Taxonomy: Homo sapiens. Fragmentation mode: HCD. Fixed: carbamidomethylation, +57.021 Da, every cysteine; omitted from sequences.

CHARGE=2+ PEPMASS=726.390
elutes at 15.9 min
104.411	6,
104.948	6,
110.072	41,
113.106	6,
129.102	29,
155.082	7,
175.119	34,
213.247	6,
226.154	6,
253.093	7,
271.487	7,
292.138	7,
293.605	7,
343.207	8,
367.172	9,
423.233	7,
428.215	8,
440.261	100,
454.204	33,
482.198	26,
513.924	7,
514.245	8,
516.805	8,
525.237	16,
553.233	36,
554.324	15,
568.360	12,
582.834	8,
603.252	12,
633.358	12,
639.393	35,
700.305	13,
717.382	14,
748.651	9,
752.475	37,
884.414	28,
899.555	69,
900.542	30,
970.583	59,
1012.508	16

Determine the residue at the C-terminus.
That is arginine (R).

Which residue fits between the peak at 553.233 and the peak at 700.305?
Spacing 147.072 -> phenylalanine (F), residue mass 147.068.

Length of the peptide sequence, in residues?
A total of 14 residues.

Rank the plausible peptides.
#1 ADTGHAFLAKPPAR [very strong]

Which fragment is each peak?
110.07 is immonium H | 175.12 is y1 | 226.15 is internal KP | 343.21 is y3 | 367.17 is internal TGHA | 423.23 is y4-NH3 | 440.26 is y4 | 454.20 is a5 | 482.20 is b5 | 525.24 is a6 | 553.23 is b6 | 554.32 is y10++ | 568.36 is y5 | 582.83 is y11++ | 633.36 is y12++ | 639.39 is y6 | 700.31 is b7 | 717.38 is precursor-H2O++ | 752.48 is y7 | 899.56 is y8 | 970.58 is y9 | 1012.51 is b10

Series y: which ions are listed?
y1, y3, y4, y5, y6, y7, y8, y9, y10, y11 and y12.